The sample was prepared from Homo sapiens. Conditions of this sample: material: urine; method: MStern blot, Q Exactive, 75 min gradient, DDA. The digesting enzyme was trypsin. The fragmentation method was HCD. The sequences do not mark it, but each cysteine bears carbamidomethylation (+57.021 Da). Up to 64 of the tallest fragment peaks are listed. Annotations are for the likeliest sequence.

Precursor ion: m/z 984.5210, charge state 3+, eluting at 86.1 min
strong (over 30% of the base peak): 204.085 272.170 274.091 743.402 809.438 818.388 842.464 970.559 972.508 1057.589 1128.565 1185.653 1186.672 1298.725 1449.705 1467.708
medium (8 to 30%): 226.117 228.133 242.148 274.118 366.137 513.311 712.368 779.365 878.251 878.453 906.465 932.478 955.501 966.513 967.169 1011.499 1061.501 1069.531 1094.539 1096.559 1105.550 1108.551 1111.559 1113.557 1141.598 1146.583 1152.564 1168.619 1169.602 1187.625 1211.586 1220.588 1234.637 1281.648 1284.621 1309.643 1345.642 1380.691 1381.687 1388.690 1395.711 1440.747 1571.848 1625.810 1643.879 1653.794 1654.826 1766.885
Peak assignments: 272.170 y2 +PR, 513.311 y4 +LQ, 743.402 y6 +TE, 842.464 y7 +V, 970.559 y8 +K, 1057.589 y9 +S, 1185.653 y10 +Q, 1298.725 y11 +I, 1571.848 y13 +SW, 972.508 b9, 1146.583 b11 +SS, 1309.643 b12 +Y, 1380.691 b13 +A, 1467.708 b14 +S, 1653.794 b15 +W, 1766.885 b16 +I, 1168.619 y10-NH3, 955.501 b9-NH3, 1128.565 b11-H2O, 1449.705 b14-H2O, 818.388 b15-H2O 2+, 1096.559 b20-NH3 2+, 1211.586 b22-NH3 2+, 1281.648 a12, 226.117 int QP, 242.148 int IQ, 274.118 int SW
Match: NRPGVYTLASSYASWIQSKVTELQPR [99%]
Modifications: none
Molecular formula: C132H207N37O40
Theoretical neutral mass: 2950.5301 Da
Precursor error: +3.7 ppm
Matched intensity: 53%
Bond coverage: 13 of 25
Measured neutral mass: 2950.541 Da
Residues whose order the peaks leave open: N1-A9, T21-E22, L23-Q24, P25-R26